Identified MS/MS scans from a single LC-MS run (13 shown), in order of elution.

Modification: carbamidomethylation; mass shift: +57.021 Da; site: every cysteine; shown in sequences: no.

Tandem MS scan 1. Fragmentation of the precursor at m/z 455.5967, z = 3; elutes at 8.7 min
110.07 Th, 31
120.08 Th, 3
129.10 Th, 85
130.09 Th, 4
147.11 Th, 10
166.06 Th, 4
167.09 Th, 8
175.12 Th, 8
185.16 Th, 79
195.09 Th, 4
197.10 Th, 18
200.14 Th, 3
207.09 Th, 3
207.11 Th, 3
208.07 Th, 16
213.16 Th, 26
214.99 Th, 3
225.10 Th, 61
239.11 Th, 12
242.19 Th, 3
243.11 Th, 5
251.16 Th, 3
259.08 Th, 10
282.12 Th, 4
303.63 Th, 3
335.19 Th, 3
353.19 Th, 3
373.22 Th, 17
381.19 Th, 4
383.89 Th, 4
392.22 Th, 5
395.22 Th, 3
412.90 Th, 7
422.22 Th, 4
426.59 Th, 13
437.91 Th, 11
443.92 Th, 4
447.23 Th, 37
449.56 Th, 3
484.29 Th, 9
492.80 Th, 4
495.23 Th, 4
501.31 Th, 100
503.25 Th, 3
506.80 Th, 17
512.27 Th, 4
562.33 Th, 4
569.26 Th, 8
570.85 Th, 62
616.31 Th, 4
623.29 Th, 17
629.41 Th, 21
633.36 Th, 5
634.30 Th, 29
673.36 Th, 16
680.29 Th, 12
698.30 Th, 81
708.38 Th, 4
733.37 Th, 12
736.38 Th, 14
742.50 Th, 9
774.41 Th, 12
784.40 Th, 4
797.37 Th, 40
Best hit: SHGVNQLKPTRK
Probability correct: 0.99
Could also be: -
Mods: none | Intensity explained: 49% | Bond coverage: 9 of 11 | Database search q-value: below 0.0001
Fragment ions: 110.07 is imm. H, 129.10 is y1-H2O, 130.09 is y1-NH3, 147.11 is y1, 197.10 is a2, 207.09 is b2-H2O, 225.10 is b2, 239.11 is b5-H2O^2, 251.16 is y4^2, 282.12 is b3, 303.63 is b6-NH3^2, 381.19 is b4, 426.59 is y11^3, 484.29 is y4-NH3, 492.80 is y8^2, 495.23 is b5, 501.31 is y4, 562.33 is y10-NH3^2, 570.85 is y10^2, 623.29 is b6, 629.41 is y5, 708.38 is a7, 736.38 is b7, 742.50 is y6

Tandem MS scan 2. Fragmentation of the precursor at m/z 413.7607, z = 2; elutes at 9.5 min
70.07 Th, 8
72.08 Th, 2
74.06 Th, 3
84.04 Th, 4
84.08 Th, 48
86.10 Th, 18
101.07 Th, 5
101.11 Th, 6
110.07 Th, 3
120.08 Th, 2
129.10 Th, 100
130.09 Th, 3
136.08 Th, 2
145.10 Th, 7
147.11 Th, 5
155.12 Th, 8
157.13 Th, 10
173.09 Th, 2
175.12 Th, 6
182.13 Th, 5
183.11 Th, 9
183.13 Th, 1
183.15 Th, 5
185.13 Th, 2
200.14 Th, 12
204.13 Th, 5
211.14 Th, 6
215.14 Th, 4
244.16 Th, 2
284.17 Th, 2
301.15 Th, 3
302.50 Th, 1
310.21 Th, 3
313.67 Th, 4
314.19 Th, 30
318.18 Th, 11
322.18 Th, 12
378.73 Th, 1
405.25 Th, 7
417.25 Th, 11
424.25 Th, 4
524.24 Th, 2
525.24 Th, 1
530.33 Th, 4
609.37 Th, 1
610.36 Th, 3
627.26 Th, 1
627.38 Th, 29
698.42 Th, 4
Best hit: KAPLVNGK
Probability correct: 0.99
Could also be: -
Mods: none | Intensity explained: 80% | Bond coverage: 7 of 7 | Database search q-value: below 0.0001
Fragment ions: 70.07 is imm. P, 72.08 is imm. V, 84.08 is imm. K-NH3, 86.10 is imm. L/I, 101.11 is a1, 129.10 is y1-H2O, 130.09 is y1-NH3, 147.11 is y1, 182.13 is b2-H2O, 183.11 is b2-NH3, 183.15 is internal PL-CO, 200.14 is b2, 204.13 is y2, 211.14 is internal PL, 301.15 is y3-NH3, 310.21 is internal PLV, 314.19 is y6^2, 318.18 is y3, 405.25 is precursor-NH3^2, 417.25 is y4, 424.25 is internal PLVN, 530.33 is y5, 610.36 is y6-NH3, 627.38 is y6, 698.42 is y7

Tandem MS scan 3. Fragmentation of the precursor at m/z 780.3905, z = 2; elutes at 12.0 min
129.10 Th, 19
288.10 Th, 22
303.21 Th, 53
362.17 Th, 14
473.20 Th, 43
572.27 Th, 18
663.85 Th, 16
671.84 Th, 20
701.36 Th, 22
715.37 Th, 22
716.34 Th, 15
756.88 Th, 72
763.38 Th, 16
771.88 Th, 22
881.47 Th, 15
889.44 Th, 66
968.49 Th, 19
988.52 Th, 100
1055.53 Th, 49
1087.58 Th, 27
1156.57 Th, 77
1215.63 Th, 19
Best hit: TDQQVVNQQTDKR
Probability correct: 0.90
Could also be: -
Mods: none | Intensity explained: 47% | Bond coverage: 5 of 12 | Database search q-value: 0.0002
Fragment ions: 303.21 is y2, 473.20 is b4, 572.27 is b5, 771.88 is precursor-NH3^2, 889.44 is y7, 988.52 is y8, 1087.58 is y9, 1215.63 is y10

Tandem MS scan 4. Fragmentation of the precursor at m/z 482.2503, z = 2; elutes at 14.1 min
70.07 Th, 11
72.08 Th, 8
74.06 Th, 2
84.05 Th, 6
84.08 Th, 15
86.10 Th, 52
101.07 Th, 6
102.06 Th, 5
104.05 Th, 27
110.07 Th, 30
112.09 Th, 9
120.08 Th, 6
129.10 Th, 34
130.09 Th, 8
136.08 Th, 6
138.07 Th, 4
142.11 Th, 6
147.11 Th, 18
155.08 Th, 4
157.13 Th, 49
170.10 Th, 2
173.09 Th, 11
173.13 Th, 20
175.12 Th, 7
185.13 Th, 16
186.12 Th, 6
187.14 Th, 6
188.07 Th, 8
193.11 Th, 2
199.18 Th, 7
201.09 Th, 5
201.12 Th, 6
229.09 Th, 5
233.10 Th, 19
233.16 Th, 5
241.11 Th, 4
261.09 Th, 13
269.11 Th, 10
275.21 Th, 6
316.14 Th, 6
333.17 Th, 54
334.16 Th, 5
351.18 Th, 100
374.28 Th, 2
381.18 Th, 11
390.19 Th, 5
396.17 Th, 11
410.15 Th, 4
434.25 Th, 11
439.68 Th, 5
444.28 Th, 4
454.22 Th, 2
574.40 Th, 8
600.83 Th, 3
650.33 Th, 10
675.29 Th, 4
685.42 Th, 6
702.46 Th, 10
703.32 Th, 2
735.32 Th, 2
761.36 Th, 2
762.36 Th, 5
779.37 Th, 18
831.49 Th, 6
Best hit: AIETDMRK
Probability correct: 0.98
Could also be: -
Mods: none | Intensity explained: 39% | Bond coverage: 4 of 7 | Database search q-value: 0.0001
Fragment ions: 74.06 is imm. T, 84.05 is imm. E-H2O, 84.08 is imm. K-NH3, 86.10 is imm. L/I, 102.06 is imm. E, 104.05 is imm. M, 112.09 is imm. R-NH3, 129.10 is y1-H2O, 130.09 is y1-NH3, 147.11 is y1, 157.13 is a2, 185.13 is b2, 381.18 is y6-H2O^2, 390.19 is y6^2, 434.25 is y3, 650.33 is y5, 761.36 is y6-H2O, 779.37 is y6
Likely interfering peptide: MEQSLVKK, charge 2, m/z 481.77; its peaks: 261.09 is b2, 275.21 is y2, 374.28 is y3, 574.40 is y5, 702.46 is y6, 831.49 is y7

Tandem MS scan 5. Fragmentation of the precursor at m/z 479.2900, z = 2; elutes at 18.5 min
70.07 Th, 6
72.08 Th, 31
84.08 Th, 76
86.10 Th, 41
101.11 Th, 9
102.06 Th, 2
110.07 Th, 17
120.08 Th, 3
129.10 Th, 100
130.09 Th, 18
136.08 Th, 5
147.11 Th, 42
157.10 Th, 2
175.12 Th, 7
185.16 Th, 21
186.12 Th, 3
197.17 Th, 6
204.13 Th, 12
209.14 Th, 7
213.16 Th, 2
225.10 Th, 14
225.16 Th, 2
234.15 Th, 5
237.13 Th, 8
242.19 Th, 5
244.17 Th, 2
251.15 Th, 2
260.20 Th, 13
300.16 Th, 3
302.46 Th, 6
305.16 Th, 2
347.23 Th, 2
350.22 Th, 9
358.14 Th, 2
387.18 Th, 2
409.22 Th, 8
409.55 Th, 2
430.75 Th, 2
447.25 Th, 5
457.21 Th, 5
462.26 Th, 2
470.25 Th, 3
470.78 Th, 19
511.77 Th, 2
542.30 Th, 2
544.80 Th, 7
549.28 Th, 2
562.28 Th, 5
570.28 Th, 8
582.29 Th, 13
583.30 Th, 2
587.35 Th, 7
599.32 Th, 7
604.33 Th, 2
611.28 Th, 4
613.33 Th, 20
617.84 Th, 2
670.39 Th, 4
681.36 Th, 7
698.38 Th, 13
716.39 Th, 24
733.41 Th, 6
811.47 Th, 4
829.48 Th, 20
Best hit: KLENNVLK
Probability correct: 0.99
Could also be: -
Mods: none | Intensity explained: 67% | Bond coverage: 6 of 7 | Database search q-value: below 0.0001
Fragment ions: 72.08 is imm. V, 84.08 is imm. K-NH3, 86.10 is imm. L/I, 101.11 is a1, 102.06 is imm. E, 129.10 is y1-H2O, 130.09 is y1-NH3, 147.11 is y1, 225.16 is b2-NH3, 242.19 is b2, 260.20 is y2, 300.16 is b5^2, 358.14 is internal ENN, 470.78 is precursor-NH3^2, 582.29 is b5-NH3, 587.35 is y5, 599.32 is b5, 670.39 is a6, 681.36 is b6-NH3, 698.38 is b6, 716.39 is y6, 811.47 is b7, 829.48 is y7
Likely interfering peptide: SHSALDISK, charge 2, m/z 479.25; its peaks: 225.10 is b2, 234.15 is y2, 347.23 is y3, 462.26 is y4, 611.28 is b6, 733.41 is y7

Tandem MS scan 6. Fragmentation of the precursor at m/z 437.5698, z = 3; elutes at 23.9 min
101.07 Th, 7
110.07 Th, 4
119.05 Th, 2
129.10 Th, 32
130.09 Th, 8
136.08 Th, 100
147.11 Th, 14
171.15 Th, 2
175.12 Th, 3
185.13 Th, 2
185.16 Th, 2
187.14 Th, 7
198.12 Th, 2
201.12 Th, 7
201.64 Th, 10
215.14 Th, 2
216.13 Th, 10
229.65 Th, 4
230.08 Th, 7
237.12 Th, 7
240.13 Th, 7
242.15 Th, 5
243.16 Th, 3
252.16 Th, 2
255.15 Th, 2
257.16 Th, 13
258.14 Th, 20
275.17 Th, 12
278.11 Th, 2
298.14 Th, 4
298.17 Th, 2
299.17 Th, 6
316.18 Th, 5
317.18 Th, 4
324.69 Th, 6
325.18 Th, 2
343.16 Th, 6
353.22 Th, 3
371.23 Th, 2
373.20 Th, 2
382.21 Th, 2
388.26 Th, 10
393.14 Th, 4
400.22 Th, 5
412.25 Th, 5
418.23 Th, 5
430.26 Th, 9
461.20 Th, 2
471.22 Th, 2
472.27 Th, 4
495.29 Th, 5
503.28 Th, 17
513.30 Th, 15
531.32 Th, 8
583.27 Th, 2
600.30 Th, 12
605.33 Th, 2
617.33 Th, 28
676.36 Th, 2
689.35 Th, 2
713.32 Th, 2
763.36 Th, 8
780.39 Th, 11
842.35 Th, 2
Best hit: SKTITYNDIQK
Probability correct: 0.99
Could also be: -
Mods: none | Intensity explained: 78% | Bond coverage: 9 of 10 | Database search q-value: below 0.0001
Fragment ions: 101.07 is imm. Q, 129.10 is y1-H2O, 130.09 is y1-NH3, 136.08 is imm. Y, 147.11 is y1, 187.14 is internal TI-CO, 198.12 is b2-H2O, 215.14 is internal TI, 216.13 is b2, 230.08 is internal ND, 242.15 is internal IQ, 257.16 is b5-H2O^2, 258.14 is y2-NH3, 275.17 is y2, 278.11 is internal YN, 299.17 is b3-H2O, 317.18 is b3, 343.16 is internal NDI, 371.23 is y3-NH3, 388.26 is y3, 393.14 is internal YND, 412.25 is b4-H2O, 430.26 is b4, 471.22 is internal NDIQ, 503.28 is y4, 513.30 is b5-H2O, 531.32 is b5, 600.30 is y5-NH3, 617.33 is y5, 676.36 is b6-H2O, 763.36 is y6-NH3, 780.39 is y6

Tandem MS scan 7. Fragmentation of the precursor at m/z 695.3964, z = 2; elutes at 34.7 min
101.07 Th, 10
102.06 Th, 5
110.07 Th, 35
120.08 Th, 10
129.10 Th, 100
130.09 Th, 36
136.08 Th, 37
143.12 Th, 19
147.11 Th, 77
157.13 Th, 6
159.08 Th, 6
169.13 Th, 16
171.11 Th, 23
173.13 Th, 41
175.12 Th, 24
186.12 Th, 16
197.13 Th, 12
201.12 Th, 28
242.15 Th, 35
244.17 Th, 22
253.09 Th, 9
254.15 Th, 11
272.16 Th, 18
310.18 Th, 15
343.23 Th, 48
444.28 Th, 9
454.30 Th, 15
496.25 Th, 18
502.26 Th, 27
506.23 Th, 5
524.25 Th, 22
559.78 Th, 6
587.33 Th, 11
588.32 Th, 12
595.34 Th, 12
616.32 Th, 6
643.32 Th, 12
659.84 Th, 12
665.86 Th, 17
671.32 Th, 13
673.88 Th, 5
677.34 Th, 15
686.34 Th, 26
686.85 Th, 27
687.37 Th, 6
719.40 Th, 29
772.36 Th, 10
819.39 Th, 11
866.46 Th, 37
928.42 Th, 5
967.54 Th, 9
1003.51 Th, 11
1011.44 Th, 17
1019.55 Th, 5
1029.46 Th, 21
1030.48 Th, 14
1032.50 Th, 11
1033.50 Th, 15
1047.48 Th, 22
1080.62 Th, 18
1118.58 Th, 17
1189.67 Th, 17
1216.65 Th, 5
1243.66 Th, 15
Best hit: SIAVTRPQNLYK
Probability correct: 0.99
Could also be: -
Mods: none | Intensity explained: 38% | Bond coverage: 6 of 11 | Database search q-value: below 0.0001
Fragment ions: 101.07 is imm. Q, 129.10 is y1-H2O, 130.09 is y1-NH3, 136.08 is imm. Y, 147.11 is y1, 173.13 is a2, 201.12 is b2, 244.17 is a3, 254.15 is b3-H2O, 272.16 is b3, 310.18 is y2, 595.34 is y10^2, 967.54 is b9, 1019.55 is y8, 1080.62 is b10, 1189.67 is y10, 1243.66 is b11
Likely interfering peptide: ASLDHFTSSTPVK, charge 2, m/z 695.36; its peaks: 159.08 is b2, 343.23 is y3, 444.28 is y4, 524.25 is b5, 671.32 is b6, 719.40 is y7, 772.36 is b7, 866.46 is y8, 1003.51 is y9, 1047.48 is b10

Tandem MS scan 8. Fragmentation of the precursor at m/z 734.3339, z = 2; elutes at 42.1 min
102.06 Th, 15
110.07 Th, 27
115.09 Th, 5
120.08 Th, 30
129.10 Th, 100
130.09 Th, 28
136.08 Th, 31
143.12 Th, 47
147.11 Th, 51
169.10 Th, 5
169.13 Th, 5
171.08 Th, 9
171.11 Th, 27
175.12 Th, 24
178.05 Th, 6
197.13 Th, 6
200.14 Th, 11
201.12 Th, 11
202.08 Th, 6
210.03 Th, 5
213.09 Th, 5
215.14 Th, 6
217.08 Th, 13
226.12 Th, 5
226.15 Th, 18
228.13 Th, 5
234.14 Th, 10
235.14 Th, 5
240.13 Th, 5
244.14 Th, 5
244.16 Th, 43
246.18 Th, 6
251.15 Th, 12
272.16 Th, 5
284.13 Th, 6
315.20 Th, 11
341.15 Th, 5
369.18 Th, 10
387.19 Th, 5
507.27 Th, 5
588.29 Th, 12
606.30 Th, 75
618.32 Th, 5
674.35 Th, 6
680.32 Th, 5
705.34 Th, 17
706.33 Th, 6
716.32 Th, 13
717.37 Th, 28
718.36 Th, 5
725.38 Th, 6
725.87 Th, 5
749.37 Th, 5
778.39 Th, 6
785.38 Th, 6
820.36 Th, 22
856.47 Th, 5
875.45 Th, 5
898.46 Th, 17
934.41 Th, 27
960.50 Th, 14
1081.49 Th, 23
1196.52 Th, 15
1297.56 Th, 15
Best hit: GITDFNDSTSDAPK
Probability correct: 0.99
Could also be: -
Mods: none | Intensity explained: 51% | Bond coverage: 9 of 13 | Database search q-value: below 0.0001
Fragment ions: 120.08 is imm. F, 129.10 is y1-H2O, 130.09 is y1-NH3, 143.12 is a2, 147.11 is y1, 171.11 is b2, 226.15 is y2-H2O, 244.16 is y2, 272.16 is b3, 284.13 is internal DAP, 315.20 is y3, 369.18 is b4-H2O, 387.19 is b4, 705.34 is y7, 820.36 is y8, 934.41 is y9, 1081.49 is y10, 1196.52 is y11, 1297.56 is y12

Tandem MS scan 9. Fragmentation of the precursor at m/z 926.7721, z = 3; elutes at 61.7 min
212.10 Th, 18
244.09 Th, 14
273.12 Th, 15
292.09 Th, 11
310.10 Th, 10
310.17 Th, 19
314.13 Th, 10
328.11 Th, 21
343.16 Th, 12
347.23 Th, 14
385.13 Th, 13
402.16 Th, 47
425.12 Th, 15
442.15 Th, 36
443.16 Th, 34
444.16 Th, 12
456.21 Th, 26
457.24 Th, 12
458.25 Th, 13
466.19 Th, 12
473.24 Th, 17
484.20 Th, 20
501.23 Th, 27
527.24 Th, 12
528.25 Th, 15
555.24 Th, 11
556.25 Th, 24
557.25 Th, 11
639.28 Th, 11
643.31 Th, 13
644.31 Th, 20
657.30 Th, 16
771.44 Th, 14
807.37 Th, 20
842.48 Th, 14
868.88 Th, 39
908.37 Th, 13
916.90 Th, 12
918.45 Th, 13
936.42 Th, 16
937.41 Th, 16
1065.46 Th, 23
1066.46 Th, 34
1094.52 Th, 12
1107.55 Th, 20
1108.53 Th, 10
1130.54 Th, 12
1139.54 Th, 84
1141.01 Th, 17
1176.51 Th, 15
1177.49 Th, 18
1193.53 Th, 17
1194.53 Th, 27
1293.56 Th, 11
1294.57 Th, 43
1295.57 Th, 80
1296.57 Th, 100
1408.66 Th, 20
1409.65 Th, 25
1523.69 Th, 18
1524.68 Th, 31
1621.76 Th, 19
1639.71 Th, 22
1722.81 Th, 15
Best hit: TGNEVPTDELTSTEM[+15.9949]DSLASSHIISK
Probability correct: 0.90
Could also be: -
Mods: oxidation on M15 | Intensity explained: 26% | Bond coverage: 9 of 25 | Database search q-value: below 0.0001
Fragment ions: 273.12 is b3, 314.13 is internal PTD, 343.16 is internal NEV, 347.23 is y3, 385.13 is b4-NH3, 402.16 is b4, 473.24 is a5, 484.20 is b5-NH3, 501.23 is b5, 644.31 is y12-NH3^2, 771.44 is y7, 842.48 is y8, 918.45 is y17^2, 1130.54 is y21-H2O^2, 1139.54 is y21^2, 1621.76 is y15, 1722.81 is y16

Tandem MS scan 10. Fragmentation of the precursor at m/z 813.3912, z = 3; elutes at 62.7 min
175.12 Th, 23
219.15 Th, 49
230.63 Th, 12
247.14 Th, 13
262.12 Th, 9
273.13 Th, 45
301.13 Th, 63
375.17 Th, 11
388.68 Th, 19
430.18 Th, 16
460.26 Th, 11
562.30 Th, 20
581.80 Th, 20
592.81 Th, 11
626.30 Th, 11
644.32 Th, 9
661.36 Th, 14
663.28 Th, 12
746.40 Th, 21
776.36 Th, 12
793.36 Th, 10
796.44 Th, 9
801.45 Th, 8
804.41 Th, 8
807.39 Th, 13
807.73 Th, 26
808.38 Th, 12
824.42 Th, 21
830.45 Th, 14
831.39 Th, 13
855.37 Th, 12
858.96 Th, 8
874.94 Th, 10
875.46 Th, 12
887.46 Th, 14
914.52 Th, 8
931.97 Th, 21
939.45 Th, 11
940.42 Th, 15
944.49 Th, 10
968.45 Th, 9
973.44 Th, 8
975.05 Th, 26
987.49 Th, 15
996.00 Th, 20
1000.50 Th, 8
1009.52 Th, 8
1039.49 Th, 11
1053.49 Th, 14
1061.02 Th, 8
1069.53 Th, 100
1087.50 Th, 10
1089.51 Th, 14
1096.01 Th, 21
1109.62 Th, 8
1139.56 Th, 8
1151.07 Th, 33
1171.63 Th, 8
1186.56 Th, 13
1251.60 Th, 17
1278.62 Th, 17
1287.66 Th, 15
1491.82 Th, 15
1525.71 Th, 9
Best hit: FNCENGGPAPDAVTNKIYEITK
Probability correct: 0.90
Could also be: -
Mods: only the fixed ones | Intensity explained: 15% | Bond coverage: 8 of 21 | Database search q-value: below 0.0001
Fragment ions: 262.12 is b2, 746.40 is y13^2, 807.39 is precursor-H2O^3, 807.73 is precursor-H2O^3 iso1, 830.45 is y15^2, 858.96 is y16^2, 887.46 is y17^2, 944.49 is y18^2, 1000.50 is y19-NH3^2, 1087.50 is b20-NH3^2, 1096.01 is b20^2, 1109.62 is y9
Likely interfering peptide: FVDGLMIHSGEPTNDYVNTATR, charge 3, m/z 813.05; its peaks: 175.12 is y1, 247.14 is b2, 562.30 is y5, 661.36 is y6, 824.42 is y7, 939.45 is y8, 1053.49 is y9, 1251.60 is y11

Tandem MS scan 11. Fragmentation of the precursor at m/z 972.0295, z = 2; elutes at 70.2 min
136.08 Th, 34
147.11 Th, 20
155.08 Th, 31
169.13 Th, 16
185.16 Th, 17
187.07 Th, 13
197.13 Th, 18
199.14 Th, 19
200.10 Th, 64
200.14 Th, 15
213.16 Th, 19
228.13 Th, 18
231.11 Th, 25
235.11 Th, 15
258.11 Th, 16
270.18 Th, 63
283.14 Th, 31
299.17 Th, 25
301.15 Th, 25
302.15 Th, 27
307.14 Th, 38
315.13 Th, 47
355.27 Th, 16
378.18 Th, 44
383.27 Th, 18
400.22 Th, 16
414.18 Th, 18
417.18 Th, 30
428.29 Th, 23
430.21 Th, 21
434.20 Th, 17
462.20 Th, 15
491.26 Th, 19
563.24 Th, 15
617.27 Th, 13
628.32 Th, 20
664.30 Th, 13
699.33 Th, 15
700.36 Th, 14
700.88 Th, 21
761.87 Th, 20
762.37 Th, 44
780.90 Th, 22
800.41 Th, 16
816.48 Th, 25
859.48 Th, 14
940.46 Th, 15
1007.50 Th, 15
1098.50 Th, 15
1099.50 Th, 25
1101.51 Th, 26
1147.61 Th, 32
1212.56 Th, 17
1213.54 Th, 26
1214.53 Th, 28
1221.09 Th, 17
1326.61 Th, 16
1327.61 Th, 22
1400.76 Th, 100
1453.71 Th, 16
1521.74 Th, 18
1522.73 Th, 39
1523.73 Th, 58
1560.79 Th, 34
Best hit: VVAICPGVTETPLVSSVSK
Probability correct: 0.90
Could also be: -
Mods: only the fixed ones | Intensity explained: 24% | Bond coverage: 7 of 18 | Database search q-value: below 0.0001
Fragment ions: 147.11 is y1, 199.14 is b2, 270.18 is b3, 355.27 is a4, 383.27 is b4, 414.18 is internal CPGV, 700.88 is y14^2, 780.90 is y15^2, 816.48 is y8, 1147.61 is y11, 1400.76 is y14, 1560.79 is y15

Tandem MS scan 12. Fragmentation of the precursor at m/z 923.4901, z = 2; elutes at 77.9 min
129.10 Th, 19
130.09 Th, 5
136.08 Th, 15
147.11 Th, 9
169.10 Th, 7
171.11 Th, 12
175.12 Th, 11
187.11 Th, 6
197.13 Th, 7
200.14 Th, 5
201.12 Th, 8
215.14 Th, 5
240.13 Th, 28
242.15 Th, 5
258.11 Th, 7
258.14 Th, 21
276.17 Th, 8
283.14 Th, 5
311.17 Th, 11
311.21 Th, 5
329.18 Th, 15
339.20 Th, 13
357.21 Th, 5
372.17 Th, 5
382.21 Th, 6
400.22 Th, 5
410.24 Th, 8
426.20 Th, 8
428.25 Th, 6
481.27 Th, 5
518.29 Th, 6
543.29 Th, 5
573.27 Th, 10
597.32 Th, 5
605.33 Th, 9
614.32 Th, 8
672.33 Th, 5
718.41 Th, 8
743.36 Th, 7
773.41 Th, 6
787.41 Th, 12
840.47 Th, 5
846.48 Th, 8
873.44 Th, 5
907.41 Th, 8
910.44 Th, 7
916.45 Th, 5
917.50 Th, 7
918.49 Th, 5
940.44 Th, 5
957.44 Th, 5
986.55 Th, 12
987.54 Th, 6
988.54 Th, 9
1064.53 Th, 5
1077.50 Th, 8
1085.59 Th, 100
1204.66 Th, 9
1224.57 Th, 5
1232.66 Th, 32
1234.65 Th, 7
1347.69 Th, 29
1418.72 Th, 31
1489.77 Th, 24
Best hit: VASVAADFPAAQLSLETR
Probability correct: 0.99
Could also be: -
Mods: none | Intensity explained: 66% | Bond coverage: 15 of 17 | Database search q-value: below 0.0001
Fragment ions: 169.10 is internal PA, 171.11 is b2, 175.12 is y1, 187.11 is internal SV, 201.12 is internal LS, 240.13 is b3-H2O, 242.15 is internal QL, 258.11 is internal AAD, 258.14 is b3, 276.17 is y2, 311.17 is internal QLS-H2O, 329.18 is internal QLS, 339.20 is b4-H2O, 357.21 is b4, 400.22 is internal AQLS, 410.24 is b5-H2O, 428.25 is b5, 481.27 is b6-H2O, 518.29 is y4, 543.29 is y10^2, 605.33 is y5, 614.32 is b7, 718.41 is y6, 846.48 is y7, 917.50 is y8, 988.54 is y9, 1085.59 is y10, 1232.66 is y11, 1347.69 is y12, 1418.72 is y13, 1489.77 is y14

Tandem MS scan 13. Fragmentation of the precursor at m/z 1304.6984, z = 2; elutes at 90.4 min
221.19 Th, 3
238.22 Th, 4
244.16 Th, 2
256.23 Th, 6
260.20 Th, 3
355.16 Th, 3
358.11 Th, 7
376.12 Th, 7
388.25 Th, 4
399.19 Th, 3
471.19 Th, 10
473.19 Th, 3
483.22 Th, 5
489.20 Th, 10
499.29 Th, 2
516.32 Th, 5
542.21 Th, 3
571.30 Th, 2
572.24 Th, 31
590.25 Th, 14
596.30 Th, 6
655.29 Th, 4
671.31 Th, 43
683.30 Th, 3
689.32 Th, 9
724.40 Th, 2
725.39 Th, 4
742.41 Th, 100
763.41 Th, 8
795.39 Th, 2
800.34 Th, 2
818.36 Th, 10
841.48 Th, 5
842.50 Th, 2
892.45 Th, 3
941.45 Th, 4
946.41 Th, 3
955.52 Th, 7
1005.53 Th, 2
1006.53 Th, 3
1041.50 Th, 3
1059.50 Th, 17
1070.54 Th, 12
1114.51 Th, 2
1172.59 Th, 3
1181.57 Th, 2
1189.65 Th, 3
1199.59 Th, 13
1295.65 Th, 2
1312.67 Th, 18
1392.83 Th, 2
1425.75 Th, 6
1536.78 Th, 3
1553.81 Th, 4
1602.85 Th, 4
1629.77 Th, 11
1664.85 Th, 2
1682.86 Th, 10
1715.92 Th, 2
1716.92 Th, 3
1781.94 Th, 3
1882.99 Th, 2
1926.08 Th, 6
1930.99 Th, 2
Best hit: DKYFEPILGQLDALLEPSTFVGR
Probability correct: 0.90
Could also be: -
Mods: none | Intensity explained: 8% | Bond coverage: 7 of 22 | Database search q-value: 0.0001
Fragment ions: 683.30 is b5, 763.41 is y7, 892.45 is y8, 1005.53 is y9, 1006.53 is b8, 1189.65 is y11, 1602.85 is y15, 1715.92 is y16, 1716.92 is b15, 1926.08 is y18

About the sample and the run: The sample was obtained from Nasonia vitripennis. Digest: trypsin. The data come from Q Exactive HF.